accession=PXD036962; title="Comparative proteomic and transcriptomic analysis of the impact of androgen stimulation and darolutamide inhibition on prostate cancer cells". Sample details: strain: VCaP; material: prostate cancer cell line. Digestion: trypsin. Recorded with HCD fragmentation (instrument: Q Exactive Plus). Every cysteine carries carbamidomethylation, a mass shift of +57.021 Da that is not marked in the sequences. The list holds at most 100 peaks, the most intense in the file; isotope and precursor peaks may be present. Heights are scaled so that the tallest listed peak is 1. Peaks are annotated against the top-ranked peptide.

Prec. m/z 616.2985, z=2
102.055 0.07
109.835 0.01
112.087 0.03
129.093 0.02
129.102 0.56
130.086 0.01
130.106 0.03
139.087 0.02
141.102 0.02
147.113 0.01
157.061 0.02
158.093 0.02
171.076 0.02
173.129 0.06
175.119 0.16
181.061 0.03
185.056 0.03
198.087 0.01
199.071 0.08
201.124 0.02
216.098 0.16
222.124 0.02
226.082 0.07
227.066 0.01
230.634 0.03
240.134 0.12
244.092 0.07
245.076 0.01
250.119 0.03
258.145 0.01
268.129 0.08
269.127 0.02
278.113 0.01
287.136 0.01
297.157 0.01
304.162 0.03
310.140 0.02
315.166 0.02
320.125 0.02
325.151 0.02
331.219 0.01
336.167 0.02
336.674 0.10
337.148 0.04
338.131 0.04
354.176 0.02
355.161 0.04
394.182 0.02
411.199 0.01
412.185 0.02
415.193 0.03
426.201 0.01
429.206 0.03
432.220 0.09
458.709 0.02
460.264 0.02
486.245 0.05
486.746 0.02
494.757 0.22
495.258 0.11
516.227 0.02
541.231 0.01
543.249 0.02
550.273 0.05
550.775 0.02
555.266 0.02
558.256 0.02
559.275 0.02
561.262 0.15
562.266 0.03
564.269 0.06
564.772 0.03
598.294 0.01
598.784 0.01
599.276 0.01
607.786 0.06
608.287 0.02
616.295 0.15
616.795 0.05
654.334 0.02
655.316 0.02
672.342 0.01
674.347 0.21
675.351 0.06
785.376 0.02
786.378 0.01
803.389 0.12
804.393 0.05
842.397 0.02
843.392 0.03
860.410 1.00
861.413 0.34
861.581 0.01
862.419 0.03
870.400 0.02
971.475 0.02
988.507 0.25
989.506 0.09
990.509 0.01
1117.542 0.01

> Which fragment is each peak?
175.12	y1+
304.16	y2+
432.22	y3+
561.26	y4+
674.35	y5+
803.39	y6+
860.41	y7+
988.51	y8+
494.76	y8++
1117.54	y9+
559.28	y9++
244.09	b2+
429.21	b4+
558.26	b5+
158.09	y1-NH3+
287.14	y2-NH3+
415.19	y3-NH3+
543.25	y4-H2O+
785.38	y6-H2O+
842.40	y7-H2O+
843.39	y7-NH3+
971.48	y8-NH3+
486.25	y8-NH3++
550.27	y9-H2O++
226.08	b2-H2O+
227.07	b2-NH3+
354.18	b3-H2O+
355.16	b3-NH3+
411.20	b4-H2O+
412.19	b4-NH3+
216.10	a2+
607.79	parent-NH3++
616.30	parent++
240.13	int EK-H2O
258.15	int EK
297.16	int EKG-H2O
315.17	int EKG
102.06	Imm-E
112.09	Imm-R-NH3
486.75	y8-NH3++ 13C
495.26	y8++ 13C
550.78	y9-H2O++ 13C
562.27	y4+ 13C
608.29	parent-NH3++ 13C
616.80	parent++ 13C
675.35	y5+ 13C
786.38	y6-H2O+ 13C
804.39	y6+ 13C
861.41	y7+ 13C
862.42	y7+ 13C2
989.51	y8+ 13C
990.51	y8+ 13C2

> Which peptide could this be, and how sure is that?
NEKGEIEQER 99%

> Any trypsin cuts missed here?
Yes: after K3 (1 in all).

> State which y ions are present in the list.
y1, y2, y3, y4, y5, y6, y7, y8 and y9.

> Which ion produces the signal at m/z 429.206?
mz=429.206; ion=b4+; description=the first 4 residues (NEKG), charge 1+

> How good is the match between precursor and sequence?
The theoretical value, m/z 616.2993, yields a relative error of -1.3 ppm.